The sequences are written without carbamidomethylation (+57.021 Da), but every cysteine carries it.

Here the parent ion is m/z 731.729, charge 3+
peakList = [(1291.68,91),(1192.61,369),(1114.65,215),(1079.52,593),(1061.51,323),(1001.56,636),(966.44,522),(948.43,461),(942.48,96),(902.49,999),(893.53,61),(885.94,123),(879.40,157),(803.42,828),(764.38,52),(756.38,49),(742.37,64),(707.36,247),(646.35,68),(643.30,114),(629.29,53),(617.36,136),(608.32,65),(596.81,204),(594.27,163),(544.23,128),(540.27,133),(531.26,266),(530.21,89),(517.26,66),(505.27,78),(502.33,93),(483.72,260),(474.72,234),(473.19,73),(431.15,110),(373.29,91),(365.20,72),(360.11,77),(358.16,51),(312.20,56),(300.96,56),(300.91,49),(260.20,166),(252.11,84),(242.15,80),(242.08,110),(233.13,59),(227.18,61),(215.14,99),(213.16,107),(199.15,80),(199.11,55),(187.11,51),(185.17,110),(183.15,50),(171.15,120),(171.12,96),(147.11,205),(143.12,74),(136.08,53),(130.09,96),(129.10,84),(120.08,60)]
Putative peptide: NHLNDIGDSLLVVADDEIIK
Posterior probability: 99%
Chemical formula: C95H157N25O34
Protein's organism: Carnobacterium maltaromaticum
Precursor neutral mass: 2192.165 Da
Residues whose order the peaks leave open: N1-H2, N4-D5, A14-D15
Fragment assignments:
y8	902.49
y7	803.42
y9	1001.56
b10	1079.52
b9	966.44
b9-H2O	948.43
b11	1192.61
b10-H2O	1061.51
b10-H2O^2	531.26
b9^2	483.72
b6	707.36
b9-H2O^2	474.72
y10	1114.65
y1	147.11
b11^2	596.81
y2	260.20
b5	594.27
b8	879.40
y5	617.36
b10^2	540.27
internal VV-CO	171.15
internal LV-CO	185.17
internal ADDE	431.15
internal LV	213.16
y1-NH3	130.09
internal IG	171.12
y4	502.33
b12	1291.68
y3	373.29
b2	252.11
y1-H2O	129.10
internal VV	199.15
internal DDE	360.11
internal IG-CO	143.12
internal DDEI	473.19
b3	365.20
b12^2	646.35
internal LL	227.18
b7	764.38
internal DEI	358.16

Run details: Protein digestion was performed with trypsin. Instrument used: Q Exactive HF-X. Fragmentation used: HCD.